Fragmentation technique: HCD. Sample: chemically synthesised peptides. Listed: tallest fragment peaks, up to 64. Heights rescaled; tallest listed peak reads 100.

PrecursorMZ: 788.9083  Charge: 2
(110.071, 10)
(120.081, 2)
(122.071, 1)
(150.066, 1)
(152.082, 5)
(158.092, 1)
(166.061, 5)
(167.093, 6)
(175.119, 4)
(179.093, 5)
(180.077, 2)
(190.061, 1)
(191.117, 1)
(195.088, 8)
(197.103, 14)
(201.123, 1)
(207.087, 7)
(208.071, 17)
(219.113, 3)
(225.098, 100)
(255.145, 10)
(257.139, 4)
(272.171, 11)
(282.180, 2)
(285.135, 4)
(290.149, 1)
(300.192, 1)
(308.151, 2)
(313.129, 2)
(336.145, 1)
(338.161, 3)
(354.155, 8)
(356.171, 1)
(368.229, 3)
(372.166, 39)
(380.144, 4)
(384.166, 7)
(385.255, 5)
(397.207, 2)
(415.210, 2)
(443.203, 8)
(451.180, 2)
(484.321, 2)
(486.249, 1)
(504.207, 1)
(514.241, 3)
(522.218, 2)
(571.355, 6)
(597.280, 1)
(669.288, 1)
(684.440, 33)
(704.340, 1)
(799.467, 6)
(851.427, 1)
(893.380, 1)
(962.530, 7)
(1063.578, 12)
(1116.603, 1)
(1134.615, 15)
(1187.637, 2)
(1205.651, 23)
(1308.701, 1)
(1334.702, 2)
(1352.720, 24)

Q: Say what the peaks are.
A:
175.12	y1
272.17	y2
385.26	y3
484.32	y4
571.36	y5
684.44	y6
799.47	y7
962.53	y8
1063.58	y9
1134.62	y10
1205.65	y11
1352.72	y12
225.10	b2
372.17	b3
443.20	b4
514.24	b5
893.38	b8
158.09	y1-17
255.15	y2-17
368.23	y3-17
1116.60	y10-18
1187.64	y11-18
1334.70	y12-18
207.09	b2-18
354.16	b3-18
597.28	b6-18
197.10	a2
415.21	a4
486.25	a5
191.12	int FA-28
201.12	int IS
219.11	int FA
257.14	int HF-28
282.18	int ISV-18
285.14	int HF
290.15	int FAA
300.19	int ISV
356.17	int HFA
380.14	int TYD
451.18	int ATYD
110.07	imm H
120.08	imm F

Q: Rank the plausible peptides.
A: SHFAATYDISVLPR [very high, 99%]

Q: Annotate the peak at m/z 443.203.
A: m/z 443.203 is identified as b4, representing the first 4 residues (SHFA), charge 1+.

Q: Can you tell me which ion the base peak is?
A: At m/z 225.098 the ion is b2, which denotes the first 2 residues (SH), charge 1+.

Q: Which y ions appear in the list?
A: y1, y2, y3, y4, y5, y6, y7, y8, y9, y10, y11 and y12.

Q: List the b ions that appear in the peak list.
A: b2, b3, b4, b5 and b8.